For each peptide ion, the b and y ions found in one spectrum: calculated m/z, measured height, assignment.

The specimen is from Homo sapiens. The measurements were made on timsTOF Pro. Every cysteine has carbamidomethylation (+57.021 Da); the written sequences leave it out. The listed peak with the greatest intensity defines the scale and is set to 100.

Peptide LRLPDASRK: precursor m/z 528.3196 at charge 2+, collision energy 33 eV
383.277[80.5](b3) 461.283[42.8](y4) 576.310[40.9](y5) 595.356[73.8](b5) 673.363[32.9](y6) 753.425[100.0](b7) 909.526[26.7](b8) 942.548[68.6](y8)

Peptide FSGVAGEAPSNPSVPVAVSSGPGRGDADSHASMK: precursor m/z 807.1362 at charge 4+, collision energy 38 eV
391.198[53.5](b4) 462.235[53.5](b5) 648.299[24.4](b7) 660.313[39.5](y6) 664.804[12.8](y13++) 693.315[48.8](y14++) 719.336[53.5](b8) 736.831[44.2](y15++) 775.340[5.2](y7) 780.347[70.4](y16++)
816.389[37.2](b9) 829.881[67.4](y17++) 846.377[53.5](y8) 865.400[73.8](y18++) 914.934[49.4](y19++) 963.460[100.0](y20++) 1012.995[35.5](y21++) 1017.464[11.0](b11) 1018.426[23.8](y10) 1056.511[43.6](y22++)
1105.037[68.6](y23++) 1201.548[34.3](b13) 1300.617[6.4](b14) 1382.651[5.2](y29++)

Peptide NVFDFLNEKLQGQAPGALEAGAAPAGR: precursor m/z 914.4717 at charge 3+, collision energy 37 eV
400.230[59.9](y4) 476.214[39.5](b4) 569.304[75.5](y13++) 599.326[46.3](y7) 604.823[75.5](y14++) 670.363[35.4](y8) 736.366[30.6](b6) 761.392[53.8](y17++) 799.406[44.9](y9) 802.907[100.0](b14++)
912.490[58.5](y10) 915.463[61.2](b17++) 979.452[21.8](b8) 1003.524[17.7](y21++) 1133.601[61.9](y23++) 1137.601[19.0](y13) 1171.592[60.5](b23++) 1191.114[41.5](y24++) 1220.631[44.9](b10) 1264.648[44.2](y25++)
1336.697[34.7](y15) 1348.690[35.4](b11)

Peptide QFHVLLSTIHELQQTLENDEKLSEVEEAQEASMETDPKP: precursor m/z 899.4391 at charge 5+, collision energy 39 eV
341.218[100.0](y3) 456.245[34.9](y4) 488.226[39.6](y9++) 552.747[59.1](y10++) 557.293[6.0](y5) 653.351[53.7](b11++) 686.336[36.2](y6) 709.893[61.8](b12++) 773.922[58.4](b13++) 817.376[46.3](y7)
888.476[55.7](b15++) 904.408[83.2](y8) 975.445[31.5](y9) 1104.488[34.2](y10) 1188.595[89.9](b20++) 1232.546[18.1](y11)

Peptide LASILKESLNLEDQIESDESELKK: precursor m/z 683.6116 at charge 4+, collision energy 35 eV
478.295[26.5](b9++) 535.316[100.0](b10++) 653.330[47.9](y11++) 710.844[39.8](y12++) 755.466[56.9](b7) 848.436[37.5](y7) 935.468[18.0](y8) 955.582[40.3](b9) 1064.511[39.3](y9) 1064.536[17.5](b19++)
1177.595[8.5](y10)

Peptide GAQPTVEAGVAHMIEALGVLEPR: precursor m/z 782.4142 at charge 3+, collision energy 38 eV
257.124[61.7](b3) 272.172[35.2](y2) 514.298[33.2](y4) 554.293[27.1](b6) 670.388[34.2](y6) 682.871[50.0](y12++) 683.336[10.2](b7) 718.390[32.6](y13++) 783.472[55.6](y7) 796.435[69.9](y15++)
811.394[20.4](b9) 831.953[52.5](y16++) 854.509[34.7](y8) 896.475[100.0](y17++) 946.009[47.9](y18++) 983.552[34.7](y9) 996.533[34.2](y19++) 1037.536[33.7](b21++) 1045.059[63.3](y20++) 1096.636[29.6](y10)
1118.559[21.4](b12) 1227.677[29.6](y11) 1364.735[25.5](y12) 1591.862[21.9](y15)

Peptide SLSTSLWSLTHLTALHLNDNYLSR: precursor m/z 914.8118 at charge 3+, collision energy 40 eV
476.235[52.8](b5) 566.281[54.1](y9++) 622.823[96.3](y10++) 652.341[42.8](y5) 658.341[40.4](y11++) 708.865[31.1](y12++) 765.407[58.4](y13++) 767.368[52.2](y6) 775.398[41.6](b7) 806.441[44.1](b15++)
862.430[74.5](b8) 874.970[47.2](b16++) 881.411[33.5](y7) 884.460[93.8](y15++) 941.003[21.7](y16++) 975.515[31.1](b9) 984.518[59.6](y17++) 994.495[42.8](y8) 1077.558[100.0](y18++) 1131.554[51.6](y9)
1134.100[42.8](y19++) 1177.616[54.1](y20++) 1184.600[19.9](b21++) 1271.656[5.6](y22++) 1326.705[18.6](b12) 1416.723[42.8](y12)

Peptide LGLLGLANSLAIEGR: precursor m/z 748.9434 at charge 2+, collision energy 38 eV
284.197[61.4](b3) 361.183[60.6](y3) 454.302[59.9](b5) 474.267[80.3](y4) 545.304[100.0](y5) 567.386[58.3](b6) 638.424[57.5](b7) 658.388[77.1](y6) 745.420[34.6](y7) 839.499[94.5](b9)
859.463[77.9](y8) 930.500[44.9](y9) 1023.620[36.2](b11) 1043.584[51.2](y10) 1100.606[65.3](y11) 1213.690[43.3](y12)

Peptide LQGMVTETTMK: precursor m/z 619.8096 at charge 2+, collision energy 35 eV
242.150[100.0](b2) 379.201[23.9](y3) 480.249[63.6](y4) 609.291[43.2](y5) 710.339[86.4](y6) 809.407[98.9](y7) 997.469[75.0](y9) 1125.528[65.9](y10)

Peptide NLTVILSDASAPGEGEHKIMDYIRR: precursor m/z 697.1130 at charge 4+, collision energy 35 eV
428.250[67.9](b4) 541.334[53.4](b5) 607.367[39.7](y4) 616.340[59.5](y9++) 654.419[6.9](b6) 773.893[66.4](y12++) 802.404[51.9](y13++) 846.415[42.7](b17++) 850.930[100.0](y14++) 856.477[8.4](b8)
886.449[46.6](y15++) 929.965[77.1](y16++) 965.484[76.3](y17++) 1022.997[82.4](y18++) 1066.513[91.6](y19++) 1182.636[7.6](b12)

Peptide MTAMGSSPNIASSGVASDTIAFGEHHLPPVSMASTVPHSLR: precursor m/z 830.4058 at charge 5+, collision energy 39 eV
579.227[71.9](b6) 609.347[100.0](y5) 708.415[18.4](y6) 739.893[78.1](y14++) 877.354[53.5](b9) 896.495[40.4](y8) 990.438[46.5](b10) 1135.579[87.7](y21++) 1185.604[70.2](y11) 1192.121[48.2](y22++)
1343.674[43.8](y25++)

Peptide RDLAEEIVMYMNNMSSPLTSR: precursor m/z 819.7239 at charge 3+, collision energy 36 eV
287.171[26.6](y5++) 357.674[29.2](b6++) 363.199[29.5](y3) 463.751[91.5](b8++) 476.283[36.7](y4) 529.271[42.0](b9++) 553.767[23.9](y10++) 573.336[75.1](y5) 585.299[30.2](b5) 610.803[42.0](b10++)
619.287[27.5](y11++) 660.367[41.0](y6) 700.818[23.9](y12++) 714.342[51.5](b6) 747.400[100.0](y7) 790.366[29.2](b13++) 827.426[21.0](b7) 855.886[41.7](b14++) 872.415[31.5](y15++) 878.440[24.6](y8)
926.494[57.7](b8) 992.483[28.5](y9) 1057.535[38.0](b9) 1098.510[42.0](b19++) 1106.526[15.7](y10) 1220.598[14.8](b10) 1237.566[23.9](y11) 1351.638[6.6](b11) 1465.681[13.1](b12)

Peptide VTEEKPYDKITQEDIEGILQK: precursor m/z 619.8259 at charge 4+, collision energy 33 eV
275.171[67.9](y2) 388.255[92.4](y3) 587.304[76.4](b5) 602.316[90.6](b10++) 687.404[100.0](y6) 693.877[8.5](y12++) 716.870[79.2](b12++) 781.391[68.8](b13++) 800.488[48.1](y7) 838.904[96.2](b14++)
847.420[60.4](b7) 915.515[67.0](y8) 945.496[61.3](y16++)

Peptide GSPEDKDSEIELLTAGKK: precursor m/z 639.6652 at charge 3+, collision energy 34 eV
504.314[100.0](y5) 617.398[97.8](y6) 730.482[73.9](y7) 793.383[57.6](b15++) 816.337[71.7](b8) 859.525[59.8](y8) 886.967[97.8](y16++) 945.380[85.9](b9) 972.609[41.3](y9) 1101.651[35.9](y10)